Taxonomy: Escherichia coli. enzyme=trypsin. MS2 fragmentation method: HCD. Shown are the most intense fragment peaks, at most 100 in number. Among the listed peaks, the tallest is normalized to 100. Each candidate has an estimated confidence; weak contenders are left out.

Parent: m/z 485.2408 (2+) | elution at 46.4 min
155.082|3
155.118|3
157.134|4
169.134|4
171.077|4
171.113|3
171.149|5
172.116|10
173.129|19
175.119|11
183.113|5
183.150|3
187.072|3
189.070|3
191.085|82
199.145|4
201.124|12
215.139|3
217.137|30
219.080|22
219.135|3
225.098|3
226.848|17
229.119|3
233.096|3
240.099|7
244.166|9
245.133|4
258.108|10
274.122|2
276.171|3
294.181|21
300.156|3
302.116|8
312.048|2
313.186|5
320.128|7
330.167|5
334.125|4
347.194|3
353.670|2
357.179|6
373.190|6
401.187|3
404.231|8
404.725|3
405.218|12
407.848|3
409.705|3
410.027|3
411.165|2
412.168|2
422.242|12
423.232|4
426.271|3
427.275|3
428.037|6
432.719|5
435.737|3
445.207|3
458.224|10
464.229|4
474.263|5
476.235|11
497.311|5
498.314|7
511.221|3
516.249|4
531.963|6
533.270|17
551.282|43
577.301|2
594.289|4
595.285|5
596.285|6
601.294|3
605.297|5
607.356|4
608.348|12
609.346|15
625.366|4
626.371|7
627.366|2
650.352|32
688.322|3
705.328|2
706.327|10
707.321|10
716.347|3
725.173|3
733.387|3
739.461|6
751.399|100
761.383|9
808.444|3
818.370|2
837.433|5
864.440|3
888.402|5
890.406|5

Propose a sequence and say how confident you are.
* SMTVEQFK [very high]

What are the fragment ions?
m/z 294.181: y2
m/z 422.242: y3
m/z 551.282: y4
m/z 650.352: y5
m/z 751.399: y6
m/z 219.080: b2
m/z 320.128: b3
m/z 276.171: y2-H2O
m/z 404.231: y3-H2O
m/z 405.218: y3-NH3
m/z 533.270: y4-H2O
m/z 733.387: y6-H2O
m/z 432.719: y7-H2O²⁺
m/z 302.116: b3-H2O
m/z 401.187: b4-H2O
m/z 191.085: a2
m/z 476.235: parent-H2O²⁺
m/z 173.129: int. TV-CO
m/z 183.113: int. TV-H2O
m/z 201.124: int. TV
m/z 229.119: int. VE
m/z 233.096: int. MT
m/z 240.099: int. EQ-H2O
m/z 258.108: int. EQ
m/z 330.167: int. TVE
m/z 357.179: int. VEQ
m/z 458.224: int. TVEQ

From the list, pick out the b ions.
b2 and b3.

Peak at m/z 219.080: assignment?
m/z: 219.080 | Ion: b2 | Description: the first 2 residues (SM), charge 1+

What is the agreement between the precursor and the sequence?
Calculated m/z 485.2391 implies an error of +3.4 ppm.

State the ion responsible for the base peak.
mz=751.399; ion=y6; description=the last 6 residues (TVEQFK), charge 1+